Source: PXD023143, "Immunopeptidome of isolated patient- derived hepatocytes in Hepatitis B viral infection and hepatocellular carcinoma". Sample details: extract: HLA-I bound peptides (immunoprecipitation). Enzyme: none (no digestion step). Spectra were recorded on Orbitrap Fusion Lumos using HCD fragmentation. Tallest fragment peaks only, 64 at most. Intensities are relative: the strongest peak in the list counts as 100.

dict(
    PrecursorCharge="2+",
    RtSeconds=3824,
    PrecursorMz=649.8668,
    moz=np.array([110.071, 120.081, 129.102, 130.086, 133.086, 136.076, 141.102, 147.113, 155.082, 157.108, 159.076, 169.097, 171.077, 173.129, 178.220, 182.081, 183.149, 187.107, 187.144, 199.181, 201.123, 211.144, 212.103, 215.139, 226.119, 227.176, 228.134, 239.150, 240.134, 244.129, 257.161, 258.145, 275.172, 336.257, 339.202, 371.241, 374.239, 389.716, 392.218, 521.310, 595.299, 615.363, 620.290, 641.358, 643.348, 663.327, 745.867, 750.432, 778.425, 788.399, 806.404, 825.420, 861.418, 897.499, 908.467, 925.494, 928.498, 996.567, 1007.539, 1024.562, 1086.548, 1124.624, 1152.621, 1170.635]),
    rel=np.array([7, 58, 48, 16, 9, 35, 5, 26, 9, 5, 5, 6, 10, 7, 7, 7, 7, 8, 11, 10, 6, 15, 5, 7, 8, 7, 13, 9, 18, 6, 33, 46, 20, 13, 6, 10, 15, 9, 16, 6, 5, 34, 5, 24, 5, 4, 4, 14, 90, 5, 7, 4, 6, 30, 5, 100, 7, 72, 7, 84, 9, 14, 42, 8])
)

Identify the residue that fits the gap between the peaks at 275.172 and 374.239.
Observed difference: 99.067. Matching residue: valine (V). Residue mass: 99.068.

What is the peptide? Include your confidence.
- RTLPFYFVQK: 99%

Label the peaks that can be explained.
imm F	120.081
y1-H2O	129.102
y1-NH3	130.086
imm Y	136.076
y1	147.113
int(LP-CO)	183.149
int(TL-CO)	187.144
int(LP)	211.144
int(TL)	215.139
int(VQ)	228.134
y2-H2O	257.161
y2-NH3	258.145
y2	275.172
b3	371.241
y3	374.239
b6^2	389.716
y4	521.310
b5	615.363
parent-NH3^2	641.358
a6	750.432
b6	778.425
a7	897.499
b7-NH3	908.467
b7	925.494
y7	928.498
a8	996.567
b8-NH3	1007.539
b8	1024.562
y9-H2O	1124.624
b9	1152.621

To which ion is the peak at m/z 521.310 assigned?
m/z 521.310 = y4; the last 4 residues (FVQK), charge 1+.

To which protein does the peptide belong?
Protein mono-ADP-ribosyltransferase PARP12 (PARP12, Q9H0J9), residues 519 to 528.